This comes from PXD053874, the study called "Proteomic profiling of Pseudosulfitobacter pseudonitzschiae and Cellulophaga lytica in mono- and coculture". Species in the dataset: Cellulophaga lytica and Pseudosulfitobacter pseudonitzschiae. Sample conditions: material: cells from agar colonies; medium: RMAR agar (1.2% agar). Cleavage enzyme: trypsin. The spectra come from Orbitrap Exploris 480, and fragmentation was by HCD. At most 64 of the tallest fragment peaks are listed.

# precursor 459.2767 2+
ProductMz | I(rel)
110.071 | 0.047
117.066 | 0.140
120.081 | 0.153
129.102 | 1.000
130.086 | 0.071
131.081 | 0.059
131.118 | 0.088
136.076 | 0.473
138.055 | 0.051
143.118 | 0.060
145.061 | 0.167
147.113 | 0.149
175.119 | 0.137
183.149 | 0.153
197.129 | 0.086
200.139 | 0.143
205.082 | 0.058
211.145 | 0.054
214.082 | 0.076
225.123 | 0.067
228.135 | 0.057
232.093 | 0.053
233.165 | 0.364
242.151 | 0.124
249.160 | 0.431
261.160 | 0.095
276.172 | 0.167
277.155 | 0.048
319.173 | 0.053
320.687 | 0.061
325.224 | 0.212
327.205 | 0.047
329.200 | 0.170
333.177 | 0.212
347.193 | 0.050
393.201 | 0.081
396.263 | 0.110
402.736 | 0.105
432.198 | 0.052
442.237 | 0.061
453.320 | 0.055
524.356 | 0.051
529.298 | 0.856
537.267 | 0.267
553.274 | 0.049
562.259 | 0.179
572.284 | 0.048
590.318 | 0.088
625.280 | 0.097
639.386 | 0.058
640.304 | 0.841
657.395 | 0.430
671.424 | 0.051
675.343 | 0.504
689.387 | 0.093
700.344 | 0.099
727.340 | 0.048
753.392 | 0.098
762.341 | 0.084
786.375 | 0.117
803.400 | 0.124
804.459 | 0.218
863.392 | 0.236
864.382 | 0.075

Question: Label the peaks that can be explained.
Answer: 205.082 (y2), 333.177 (y3), 529.298 (y5), 657.395 (y6), 329.200 (y6++), 804.459 (y7), 402.736 (y7++), 261.160 (b2), 639.386 (y6-H2O), 320.687 (y6-NH3++), 233.165 (a2), 325.224 (int KPV), 396.263 (int PVKA), 453.320 (int KPVK), 120.081 (F immonium)

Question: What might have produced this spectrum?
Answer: IFKPVKAD
Conf.: 95%
Looks chimeric with: SGSAPITHYDAEK/3 at m/z 459.22, with 145.061 (b2), 147.113 (y1), 232.093 (b3), 347.193 (y3), 625.280 (y5), 762.341 (y6), 863.392 (y7)